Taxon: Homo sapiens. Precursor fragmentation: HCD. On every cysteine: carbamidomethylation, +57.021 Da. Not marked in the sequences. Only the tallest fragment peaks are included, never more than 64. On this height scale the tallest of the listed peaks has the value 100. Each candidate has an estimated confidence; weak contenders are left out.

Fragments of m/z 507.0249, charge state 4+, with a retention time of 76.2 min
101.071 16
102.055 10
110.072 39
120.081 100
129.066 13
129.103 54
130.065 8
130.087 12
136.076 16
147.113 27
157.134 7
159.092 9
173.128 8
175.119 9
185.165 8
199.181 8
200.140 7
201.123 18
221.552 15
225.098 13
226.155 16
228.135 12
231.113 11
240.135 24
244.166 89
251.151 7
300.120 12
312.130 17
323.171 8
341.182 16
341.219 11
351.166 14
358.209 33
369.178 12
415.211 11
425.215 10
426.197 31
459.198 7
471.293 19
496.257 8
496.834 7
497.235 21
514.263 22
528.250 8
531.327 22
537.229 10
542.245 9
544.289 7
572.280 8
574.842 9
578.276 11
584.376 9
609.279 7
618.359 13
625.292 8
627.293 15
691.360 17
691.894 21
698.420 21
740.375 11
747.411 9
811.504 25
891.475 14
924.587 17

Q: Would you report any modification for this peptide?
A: None.

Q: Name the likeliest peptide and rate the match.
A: EKEGAQFSSHLINLLNPK
Posterior probability: 0.99

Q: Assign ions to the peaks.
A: y1 at 147.113; y2 at 244.166; y3 at 358.209; y4 at 471.293; y5 at 584.376; y6 at 698.420; y7 at 811.504; y8 at 924.587; y9²⁺ at 531.327; y10²⁺ at 574.842; y11²⁺ at 618.359; y12²⁺ at 691.894; y1-H2O at 129.103; y1-NH3 at 130.087; y2-H2O at 226.155; y3-NH3 at 341.182; y13-NH3²⁺ at 747.411; b2-H2O at 240.135; b3-H2O at 369.178; b4-H2O at 426.197; b5-H2O at 497.235; b6-H2O at 625.292; b10-H2O²⁺ at 542.245; a1 at 102.055; int GA at 129.066; int IN-CO at 200.140; int SH at 225.098; int IN at 228.135; int HL at 251.151; int SSH at 312.130; int LIN at 341.219; int SSHL at 425.215; int FSSH at 459.198; Imm-Q at 101.071; Imm-H at 110.072; Imm-F at 120.081
Looks chimeric with: LASHSMLPSDVSILYHMK, 4+, precursor 508.01. Ions: y3 at 415.211; y4 at 578.276; b6 at 627.293; y5 at 691.360; b7 at 740.375; y7 at 891.475